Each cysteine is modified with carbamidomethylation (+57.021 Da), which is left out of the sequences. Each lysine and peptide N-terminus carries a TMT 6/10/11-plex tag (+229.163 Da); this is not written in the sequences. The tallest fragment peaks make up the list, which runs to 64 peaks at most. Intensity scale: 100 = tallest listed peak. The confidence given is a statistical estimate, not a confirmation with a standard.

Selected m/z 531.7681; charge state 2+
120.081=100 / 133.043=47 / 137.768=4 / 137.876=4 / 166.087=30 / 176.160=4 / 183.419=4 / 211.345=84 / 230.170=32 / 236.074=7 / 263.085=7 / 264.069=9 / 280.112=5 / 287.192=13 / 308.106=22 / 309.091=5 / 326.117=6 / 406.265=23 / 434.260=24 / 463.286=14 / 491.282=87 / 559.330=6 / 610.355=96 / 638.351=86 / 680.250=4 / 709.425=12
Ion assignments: y1 = 166.087; y2 = 326.117; b1 = 287.192; b2 = 434.260; b3 = 491.282; b4 = 638.351; y2-H2O = 308.106; a2 = 406.265; a3 = 463.286; a4 = 610.355; imm(F) = 120.081; imm(C(cam)) = 133.043; whole tag = 230.170
Top hit: GFGFVCF
Certainty: 99%
Next best: none close
Modifications: only the fixed ones
Elemental formula: C49[13C]4H72N9[15N]O11S
Precursor error: +0.9 ppm
Cleavages seen: 6 of 6
Order not fixed by the main ion series: none

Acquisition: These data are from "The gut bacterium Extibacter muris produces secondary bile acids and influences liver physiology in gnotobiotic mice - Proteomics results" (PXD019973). In terms of species, the sample is from Mus musculus. The sample: material: liver. Peptides were produced with trypsin as the protease. Spectrometer: Q Exactive HF.